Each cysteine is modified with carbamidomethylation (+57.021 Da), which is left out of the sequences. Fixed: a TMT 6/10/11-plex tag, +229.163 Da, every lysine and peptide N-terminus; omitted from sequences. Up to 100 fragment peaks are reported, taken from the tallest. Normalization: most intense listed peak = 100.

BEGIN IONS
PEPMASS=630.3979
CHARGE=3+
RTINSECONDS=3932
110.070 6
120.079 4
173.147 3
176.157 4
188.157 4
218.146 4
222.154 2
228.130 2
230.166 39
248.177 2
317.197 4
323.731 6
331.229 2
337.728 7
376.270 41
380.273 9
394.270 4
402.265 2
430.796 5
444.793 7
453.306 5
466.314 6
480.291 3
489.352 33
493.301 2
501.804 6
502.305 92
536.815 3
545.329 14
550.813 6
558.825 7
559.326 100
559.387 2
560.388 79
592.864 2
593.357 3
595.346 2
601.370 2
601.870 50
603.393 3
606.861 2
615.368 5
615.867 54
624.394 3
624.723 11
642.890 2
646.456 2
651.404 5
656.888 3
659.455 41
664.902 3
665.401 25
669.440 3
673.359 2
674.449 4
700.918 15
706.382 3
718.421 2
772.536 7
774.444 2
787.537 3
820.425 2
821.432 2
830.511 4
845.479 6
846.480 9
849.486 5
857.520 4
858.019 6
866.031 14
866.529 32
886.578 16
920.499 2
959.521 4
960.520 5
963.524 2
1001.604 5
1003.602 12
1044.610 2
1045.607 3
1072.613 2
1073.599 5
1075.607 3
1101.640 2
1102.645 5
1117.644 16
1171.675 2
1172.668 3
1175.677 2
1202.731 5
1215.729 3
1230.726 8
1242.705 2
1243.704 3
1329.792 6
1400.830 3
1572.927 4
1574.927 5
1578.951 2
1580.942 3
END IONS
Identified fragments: 228.130 NL internal; 230.166 whole tag; 317.197 b1; 337.728 b2^2+; 376.270 y1; 394.270 b3^2+; 444.793 b4^2+; 489.352 y2; 493.301 b5-H2O^2+; 502.305 b5^2+; 550.813 b6-NH3^2+; 559.326 b6^2+; 560.388 y3; 606.861 b7-H2O^2+; 615.867 b7^2+; 624.394 p-H2O^3+; 624.723 p-NH3^3+; 646.456 a2; 656.888 b8-NH3^2+; 659.455 y4; 665.401 b8^2+; 674.449 b2; 700.918 b9^2+; 772.536 y5; 787.537 b3; 886.578 y6; 1001.604 y7; 1003.602 b5; 1102.645 y8; 1117.644 b6; 1202.731 a7; 1215.729 y9; 1230.726 b7; 1329.792 b8; 1400.830 b9
Top candidate: SKLTDNLVALK (99%)
Modifications: only the fixed ones | Elemental formula: C77[13C]12H156N17[15N]3O23 | Precursor mass error: -13.1 ppm | Matched intensity: 67% | Protein match: Cyclin-dependent kinase 16 (Cdk16, Q04735) | Neutral mass: 1888.172 Da | Order not shown by the fragments: none

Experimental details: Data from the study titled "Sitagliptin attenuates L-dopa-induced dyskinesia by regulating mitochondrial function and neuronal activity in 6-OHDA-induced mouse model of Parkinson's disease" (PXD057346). Source species: Mus musculus. Sample conditions: run type: fraction series; material: striatum; mixed conditions: vehicle + L-dopa and sitagliptin + L-dopa; fraction: fraction 01. The protease here was trypsin. Spectra were recorded on Orbitrap Exploris 240 using HCD fragmentation.